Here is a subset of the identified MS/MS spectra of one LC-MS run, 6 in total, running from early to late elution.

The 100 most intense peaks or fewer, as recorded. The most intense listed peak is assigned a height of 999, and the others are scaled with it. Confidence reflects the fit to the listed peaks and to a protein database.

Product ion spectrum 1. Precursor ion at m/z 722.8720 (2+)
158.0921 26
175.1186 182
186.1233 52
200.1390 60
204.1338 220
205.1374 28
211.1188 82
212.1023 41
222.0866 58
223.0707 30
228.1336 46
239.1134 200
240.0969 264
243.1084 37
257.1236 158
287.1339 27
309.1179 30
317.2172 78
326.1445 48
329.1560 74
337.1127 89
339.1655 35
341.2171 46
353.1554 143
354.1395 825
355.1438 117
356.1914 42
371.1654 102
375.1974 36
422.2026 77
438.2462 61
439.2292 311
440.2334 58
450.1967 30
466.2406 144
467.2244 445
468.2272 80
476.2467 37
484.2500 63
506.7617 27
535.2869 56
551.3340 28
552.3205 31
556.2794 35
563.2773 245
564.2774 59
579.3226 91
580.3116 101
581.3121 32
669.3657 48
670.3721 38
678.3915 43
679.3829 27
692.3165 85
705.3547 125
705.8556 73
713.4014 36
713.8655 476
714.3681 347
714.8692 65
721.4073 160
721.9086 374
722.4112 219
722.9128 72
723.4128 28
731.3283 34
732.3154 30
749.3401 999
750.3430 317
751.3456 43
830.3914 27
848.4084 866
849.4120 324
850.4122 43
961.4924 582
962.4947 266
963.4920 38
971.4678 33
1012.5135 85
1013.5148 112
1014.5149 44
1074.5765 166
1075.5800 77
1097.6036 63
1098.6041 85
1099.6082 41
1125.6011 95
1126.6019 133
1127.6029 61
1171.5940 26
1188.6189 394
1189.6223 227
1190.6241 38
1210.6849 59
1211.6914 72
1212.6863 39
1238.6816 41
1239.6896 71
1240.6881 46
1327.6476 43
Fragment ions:
mz,ion
158.0921,y1-NH3+
175.1186,y1+
200.1390,internal NL-CO
228.1336,internal NL
239.1134,b2-H2O+
240.0969,b2-NH3+
243.1084,internal QN
257.1236,b2+
287.1339,y2-NH3+
341.2171,internal NLL
353.1554,b3-H2O+
354.1395,b3-NH3+
355.1438,b3-NH3+ M+1
356.1914,internal QNL
371.1654,b3+
375.1974,y3+
466.2406,b4-H2O+
467.2244,b4-NH3+
468.2272,b4-NH3+ M+1
476.2467,y4+
484.2500,b4+
563.2773,y5+
564.2774,y5+ M+1
579.3226,b5-H2O+
580.3116,b5-NH3+
581.3121,b5-NH3+ M+1
678.3915,b6-H2O+
692.3165,y6+
713.8655,parent-H2O++
714.3681,parent-H2O++ M+1
714.8692,parent-H2O++ M+2
731.3283,y7-H2O+
732.3154,y7-NH3+
749.3401,y7+
750.3430,y7+ M+1
751.3456,y7+ M+2
830.3914,y8-H2O+
848.4084,y8+
849.4120,y8+ M+1
850.4122,y8+ M+2
961.4924,y9+
962.4947,y9+ M+1
963.4920,y9+ M+2
1074.5765,y10+
1075.5800,y10+ M+1
1171.5940,y11-NH3+
1188.6189,y11+
1189.6223,y11+ M+1
1190.6241,y11+ M+2
Candidates, best first:
  QQNLLVGESTAER (99%)
PTMs: none; Elemental formula: C59H101N19O23; Calculated mass: 1443.7318 Da; Explained intensity: 70%; Taxon: Ruegeria pomeroyi
Likely also present: RGDQVITQGGLIGK (2+), giving y2+ 204.1338, y3+ 317.2172, b3+ 329.1560, b5+ 556.2794, b6+ 669.3657, b10+ 1012.5135, b11+ 1125.6011, b12+ 1238.6816

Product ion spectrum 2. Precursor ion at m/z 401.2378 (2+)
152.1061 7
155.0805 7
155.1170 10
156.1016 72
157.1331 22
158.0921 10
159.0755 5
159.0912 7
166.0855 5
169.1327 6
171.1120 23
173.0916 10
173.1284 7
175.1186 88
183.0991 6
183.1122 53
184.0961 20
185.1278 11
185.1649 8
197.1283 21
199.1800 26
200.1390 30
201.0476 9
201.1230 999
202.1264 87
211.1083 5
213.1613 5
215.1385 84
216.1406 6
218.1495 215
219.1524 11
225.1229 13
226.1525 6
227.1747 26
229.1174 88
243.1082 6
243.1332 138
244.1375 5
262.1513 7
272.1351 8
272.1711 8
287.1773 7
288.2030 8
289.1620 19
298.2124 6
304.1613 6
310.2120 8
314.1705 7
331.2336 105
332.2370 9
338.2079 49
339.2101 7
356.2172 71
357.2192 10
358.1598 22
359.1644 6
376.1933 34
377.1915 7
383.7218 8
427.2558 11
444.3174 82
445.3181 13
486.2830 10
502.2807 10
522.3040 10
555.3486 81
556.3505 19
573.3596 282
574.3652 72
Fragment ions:
mz,ion
157.1331,internal LA-CO
185.1278,internal LA
199.1800,internal LL-CO
200.1390,y2-H2O+
201.1230,a2+
202.1264,a2+ M+1
211.1083,b2-H2O+
215.1385,internal IE-CO
216.1406,internal IE-CO M+1
218.1495,y2+
219.1524,y2+ M+1
225.1229,internal IE-H2O
227.1747,internal LL
229.1174,b2+
243.1332,internal IE
244.1375,internal IE M+1
298.2124,internal LLA
331.2336,y3+
332.2370,y3+ M+1
338.2079,internal IEL-H2O
339.2101,internal IEL-H2O M+1
356.2172,internal IEL
357.2192,internal IEL M+1
358.1598,b3+
359.1644,b3+ M+1
427.2558,internal ELLA
444.3174,y4+
445.3181,y4+ M+1
555.3486,y5-H2O+
556.3505,y5-H2O+ M+1
573.3596,y5+
574.3652,y5+ M+1
Candidates, best first:
  DIELLAK (95%)
PTMs: none; Elemental formula: C36H64N8O12; Calculated mass: 800.4644 Da; Explained intensity: 83%

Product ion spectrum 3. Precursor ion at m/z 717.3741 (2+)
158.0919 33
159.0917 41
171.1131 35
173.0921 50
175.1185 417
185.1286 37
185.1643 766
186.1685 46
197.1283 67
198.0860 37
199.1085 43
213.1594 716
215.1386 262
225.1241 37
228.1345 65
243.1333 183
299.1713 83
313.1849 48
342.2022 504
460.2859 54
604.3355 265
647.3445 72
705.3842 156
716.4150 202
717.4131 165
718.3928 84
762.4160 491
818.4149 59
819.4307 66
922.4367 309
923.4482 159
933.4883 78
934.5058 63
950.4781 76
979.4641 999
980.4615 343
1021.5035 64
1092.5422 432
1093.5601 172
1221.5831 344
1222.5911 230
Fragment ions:
mz,ion
158.0919,y1-NH3+
171.1131,internal LG
173.0921,internal TA
175.1185,y1+
185.1286,internal AL
185.1643,a2+
186.1685,a2+ M+1
213.1594,b2+
215.1386,internal LE-CO
225.1241,internal LE-H2O
243.1333,internal LE
342.2022,b3+
460.2859,y4+
604.3355,y6+
705.3842,y7+
762.4160,y8+
922.4367,y9+
923.4482,y9+ M+1
979.4641,y10+
980.4615,y10+ M+1
1092.5422,y11+
1221.5831,y12+
1222.5911,y12+ M+1
Candidates, best first:
  VLELGC(cam)GTGSTALR (99%)
PTMs: carbamidomethylation on C6; Elemental formula: C59H104N18O21S; Calculated mass: 1432.7344 Da; Explained intensity: 82%; Taxon: Ruegeria pomeroyi

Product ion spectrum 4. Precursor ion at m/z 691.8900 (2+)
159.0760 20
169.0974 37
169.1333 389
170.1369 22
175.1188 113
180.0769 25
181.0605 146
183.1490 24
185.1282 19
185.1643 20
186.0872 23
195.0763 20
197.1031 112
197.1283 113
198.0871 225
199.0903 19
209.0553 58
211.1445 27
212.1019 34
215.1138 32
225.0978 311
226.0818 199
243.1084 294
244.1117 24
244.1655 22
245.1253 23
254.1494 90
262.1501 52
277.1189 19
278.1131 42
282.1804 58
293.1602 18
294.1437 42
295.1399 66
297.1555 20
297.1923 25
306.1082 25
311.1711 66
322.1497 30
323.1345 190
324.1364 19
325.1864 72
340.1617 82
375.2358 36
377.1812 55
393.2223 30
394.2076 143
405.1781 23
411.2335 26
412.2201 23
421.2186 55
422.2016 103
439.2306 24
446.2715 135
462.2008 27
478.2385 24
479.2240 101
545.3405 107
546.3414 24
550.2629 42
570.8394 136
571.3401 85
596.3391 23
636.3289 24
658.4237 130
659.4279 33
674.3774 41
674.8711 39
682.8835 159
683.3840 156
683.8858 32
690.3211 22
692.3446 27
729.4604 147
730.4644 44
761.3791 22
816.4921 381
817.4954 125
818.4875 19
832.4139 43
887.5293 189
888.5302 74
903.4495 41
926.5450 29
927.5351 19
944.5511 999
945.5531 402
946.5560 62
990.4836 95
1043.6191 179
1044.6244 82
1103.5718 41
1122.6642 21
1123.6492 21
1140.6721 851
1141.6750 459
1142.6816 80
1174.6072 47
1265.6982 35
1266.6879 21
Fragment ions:
mz,ion
159.0760,internal AS
169.1333,internal PV-CO
170.1369,internal PV-CO M+1
175.1188,y1+
185.1282,internal AL
197.1283,internal PV
212.1019,internal NP
215.1138,a2+
225.0978,b2-H2O+
226.0818,b2-NH3+
243.1084,b2+
244.1117,b2+ M+1
245.1253,y2-NH3+
254.1494,internal PVG
262.1501,y2+
311.1711,internal NPV
322.1497,b3-H2O+
323.1345,b3-NH3+
324.1364,b3-NH3+ M+1
325.1864,internal PVGA
340.1617,b3+
375.2358,y3+
411.2335,a4+
412.2201,internal PVGAS
421.2186,b4-H2O+
422.2016,b4-NH3+
439.2306,b4+
446.2715,y4+
478.2385,b5-H2O+
479.2240,b5-NH3+
545.3405,y5+
546.3414,y5+ M+1
550.2629,b6-NH3+
570.8394,y12++
571.3401,y12++ M+1
658.4237,y6+
659.4279,y6+ M+1
682.8835,parent-H2O++
683.3840,parent-H2O++ M+1
683.8858,parent-H2O++ M+2
729.4604,y7+
730.4644,y7+ M+1
816.4921,y8+
817.4954,y8+ M+1
887.5293,y9+
888.5302,y9+ M+1
926.5450,y10-H2O+
944.5511,y10+
945.5531,y10+ M+1
946.5560,y10+ M+2
1043.6191,y11+
1044.6244,y11+ M+1
1122.6642,y12-H2O+
1123.6492,y12-NH3+
1140.6721,y12+
1141.6750,y12+ M+1
1142.6816,y12+ M+2
Candidates, best first:
  QNPVGASALVALSR (99%)
PTMs: none; Elemental formula: C59H103N19O19; Calculated mass: 1381.7678 Da; Explained intensity: 80%; Taxon: Ruegeria pomeroyi

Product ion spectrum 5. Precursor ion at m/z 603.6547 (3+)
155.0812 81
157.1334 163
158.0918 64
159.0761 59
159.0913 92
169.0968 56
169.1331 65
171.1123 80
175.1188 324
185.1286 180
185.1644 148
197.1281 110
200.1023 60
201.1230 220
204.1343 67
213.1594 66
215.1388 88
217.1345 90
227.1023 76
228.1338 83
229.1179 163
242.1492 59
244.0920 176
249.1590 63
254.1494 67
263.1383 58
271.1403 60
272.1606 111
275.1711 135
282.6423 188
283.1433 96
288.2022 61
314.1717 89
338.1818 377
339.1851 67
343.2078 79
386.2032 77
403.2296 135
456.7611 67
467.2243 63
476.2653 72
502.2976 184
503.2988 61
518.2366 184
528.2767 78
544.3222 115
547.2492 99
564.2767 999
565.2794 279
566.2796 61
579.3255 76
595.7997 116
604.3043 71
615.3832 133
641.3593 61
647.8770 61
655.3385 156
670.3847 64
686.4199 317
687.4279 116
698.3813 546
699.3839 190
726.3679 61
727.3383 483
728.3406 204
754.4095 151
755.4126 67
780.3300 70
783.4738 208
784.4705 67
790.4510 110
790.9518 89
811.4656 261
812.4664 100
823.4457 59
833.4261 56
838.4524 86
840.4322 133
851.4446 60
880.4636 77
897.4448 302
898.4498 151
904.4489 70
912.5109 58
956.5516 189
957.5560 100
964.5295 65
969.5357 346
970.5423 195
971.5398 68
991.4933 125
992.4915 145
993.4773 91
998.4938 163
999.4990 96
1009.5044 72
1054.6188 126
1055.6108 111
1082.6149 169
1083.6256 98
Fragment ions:
mz,ion
158.0918,y1-NH3+
159.0761,internal TG
171.1123,internal LG
175.1188,y1+
197.1281,internal IT-H2O
215.1388,internal IT
227.1023,internal PE
254.1494,internal GIT-H2O
272.1606,internal GIT
282.6423,y4++
283.1433,y4++ M+1
338.1818,y2+
339.1851,y2+ M+1
456.7611,b8++
467.2243,y3+
476.2653,b9-H2O++
528.2767,b4+
547.2492,y4-NH3+
564.2767,y4+
565.2794,y4+ M+1
566.2796,y4+ M+2
641.3593,b5+
670.3847,a6+
698.3813,b6+
699.3839,b6+ M+1
727.3383,y5+
728.3406,y5+ M+1
783.4738,a7+
784.4705,a7+ M+1
811.4656,b7+
812.4664,b7+ M+1
897.4448,y7+
898.4498,y7+ M+1
912.5109,b8+
969.5357,b9+
970.5423,b9+ M+1
971.5398,b9+ M+2
998.4938,y8+
999.4990,y8+ M+1
1054.6188,a10+
1082.6149,b10+
1083.6256,b10+ M+1
Candidates, best first:
  LREELGITGLYPEYR (99%)
PTMs: none; Elemental formula: C82H129N21O25; Calculated mass: 1807.9468 Da; Explained intensity: 55%; Taxon: Ruegeria pomeroyi
Likely also present: AAVQEGVVVGGGVALVQAGK (3+), giving y2+ 204.1343, b3+ 242.1492, y3+ 275.1711, y4+ 403.2296, y5+ 502.2976, y6+ 615.3832, b7+ 655.3385, y7+ 686.4199, b8+ 754.4095, y11+ 956.5516

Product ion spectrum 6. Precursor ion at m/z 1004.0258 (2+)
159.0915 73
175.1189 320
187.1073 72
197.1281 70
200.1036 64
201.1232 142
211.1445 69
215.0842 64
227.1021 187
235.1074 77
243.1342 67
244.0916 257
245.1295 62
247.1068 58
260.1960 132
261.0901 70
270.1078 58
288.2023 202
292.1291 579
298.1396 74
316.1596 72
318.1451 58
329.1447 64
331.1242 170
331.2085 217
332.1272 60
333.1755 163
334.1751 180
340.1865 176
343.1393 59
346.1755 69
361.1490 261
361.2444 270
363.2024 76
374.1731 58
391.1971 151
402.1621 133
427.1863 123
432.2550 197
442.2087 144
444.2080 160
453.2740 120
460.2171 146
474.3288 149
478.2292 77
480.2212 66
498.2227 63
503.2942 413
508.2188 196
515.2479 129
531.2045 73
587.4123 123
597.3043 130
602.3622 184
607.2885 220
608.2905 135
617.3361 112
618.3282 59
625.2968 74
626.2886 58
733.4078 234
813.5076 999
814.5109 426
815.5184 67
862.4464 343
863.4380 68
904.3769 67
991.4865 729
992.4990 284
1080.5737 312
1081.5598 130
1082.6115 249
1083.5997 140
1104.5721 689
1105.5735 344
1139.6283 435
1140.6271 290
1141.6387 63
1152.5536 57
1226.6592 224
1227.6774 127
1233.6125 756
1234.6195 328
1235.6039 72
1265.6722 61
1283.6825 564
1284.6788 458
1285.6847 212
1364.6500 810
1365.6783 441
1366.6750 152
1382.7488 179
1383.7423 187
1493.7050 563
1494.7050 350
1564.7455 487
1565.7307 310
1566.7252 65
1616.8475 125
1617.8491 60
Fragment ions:
mz,ion
260.1960,y2+
270.1078,internal PGD
292.1291,b3+
334.1751,internal FVS
340.1865,internal PEL
361.2444,y3+
363.2024,a4+
391.1971,b4+
460.2171,b5-H2O+
474.3288,y4+
478.2292,b5+
587.4123,y5+
597.3043,a6+
607.2885,b6-H2O+
608.2905,b6-H2O+ M+1
625.2968,b6+
813.5076,y7+
814.5109,y7+ M+1
815.5184,y7+ M+2
1082.6115,y10+
1139.6283,y11+
1140.6271,y11+ M+1
1141.6387,y11+ M+2
1226.6592,y12+
1265.6722,y13-H2O+
1283.6825,y13+
1284.6788,y13+ M+1
1285.6847,y13+ M+2
1382.7488,y14+
1383.7423,y14+ M+1
1616.8475,y16+
1617.8491,y16+ M+1
Candidates, best first:
  SGFVSFVGSGPGDPELLTLK (99%)
PTMs: none; Elemental formula: C92H143N21O29; Calculated mass: 2006.0361 Da; Explained intensity: 35%; Taxon: Ruegeria pomeroyi

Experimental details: The study's record names Alteromonas macleodii and Ruegeria pomeroyi DSS-3. Sample details: strain: DSS-3; material: cells; medium: acetate. Proteins were proteolysed with trypsin. Mass spectrometer: Orbitrap Fusion.